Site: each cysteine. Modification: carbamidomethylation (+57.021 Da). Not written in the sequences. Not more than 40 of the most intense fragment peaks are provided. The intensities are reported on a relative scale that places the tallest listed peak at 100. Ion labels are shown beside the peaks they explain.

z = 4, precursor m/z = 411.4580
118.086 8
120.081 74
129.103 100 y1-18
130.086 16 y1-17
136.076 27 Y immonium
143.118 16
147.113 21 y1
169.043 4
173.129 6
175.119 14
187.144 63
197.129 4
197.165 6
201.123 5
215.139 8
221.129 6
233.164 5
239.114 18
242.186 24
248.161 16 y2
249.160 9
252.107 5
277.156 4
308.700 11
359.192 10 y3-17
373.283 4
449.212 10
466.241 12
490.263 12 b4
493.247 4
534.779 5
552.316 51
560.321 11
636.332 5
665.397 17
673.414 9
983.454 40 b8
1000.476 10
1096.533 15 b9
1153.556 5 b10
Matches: {"TKPYIQVDIGGGQTK + a calcium ion in place of two protons (+37.947 Da) (site open)": "uncertain, 40%", "anything else": "uncertain, 60%"}
Measured neutral mass: 1641.803 Da

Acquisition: Sample organism: Mus musculus. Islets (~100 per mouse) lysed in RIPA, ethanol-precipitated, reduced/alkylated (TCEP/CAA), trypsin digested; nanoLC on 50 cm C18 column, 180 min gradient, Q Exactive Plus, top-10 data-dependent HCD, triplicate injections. Sample conditions: strain: NOD; material: pancreatic islets. Proteins were digested with trypsin. These are deconvoluted peaks, so an ion of higher charge, the precursor included, can appear at its 1+ m/z.